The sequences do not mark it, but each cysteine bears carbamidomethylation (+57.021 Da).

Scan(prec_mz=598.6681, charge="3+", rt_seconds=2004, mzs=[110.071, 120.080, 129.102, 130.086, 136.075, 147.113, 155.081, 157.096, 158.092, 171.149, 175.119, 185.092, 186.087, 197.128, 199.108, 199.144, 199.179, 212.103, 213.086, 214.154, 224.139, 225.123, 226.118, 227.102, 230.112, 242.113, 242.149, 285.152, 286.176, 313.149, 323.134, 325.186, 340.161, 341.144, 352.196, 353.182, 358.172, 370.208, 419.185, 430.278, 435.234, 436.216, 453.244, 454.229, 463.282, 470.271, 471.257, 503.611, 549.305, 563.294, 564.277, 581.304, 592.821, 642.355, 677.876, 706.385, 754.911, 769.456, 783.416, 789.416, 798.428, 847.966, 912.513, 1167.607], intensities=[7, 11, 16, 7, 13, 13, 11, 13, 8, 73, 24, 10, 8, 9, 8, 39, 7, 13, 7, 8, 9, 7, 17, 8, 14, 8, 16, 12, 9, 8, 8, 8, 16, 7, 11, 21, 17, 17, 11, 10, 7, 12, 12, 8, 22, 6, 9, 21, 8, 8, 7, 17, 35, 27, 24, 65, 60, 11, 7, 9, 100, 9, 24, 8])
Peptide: VVSPGAVSGDRPLELAAR, probability 0.99
Precursor mass error: +1.6 ppm
Intensity explained: 61%
Order not shown by the fragments: G9-D10, P12-E14, L15-A17
Ions assigned: 155.081: internal PG, 157.096: internal SP-CO, 158.092: y1-NH3, 171.149: a2, 175.119: y1, 185.092: internal SP, 199.144: b2, 226.118: internal PGA, 242.113: internal SPG, 286.176: b3, 313.149: internal SPGA, 325.186: internal PGAV, 430.278: y4, 463.282: y8++, 503.611: y15+++, 549.305: y10++, 592.821: y11++, 642.355: y12++, 677.876: y13++, 706.385: y14++, 754.911: y15++, 769.456: y7, 789.416: y16-H2O++, 798.428: y16++, 847.966: y17++, 1167.607: y11-NH3

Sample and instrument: Protein cleavage by trypsin. Acquisition details: instrument Q Exactive, fragmentation HCD.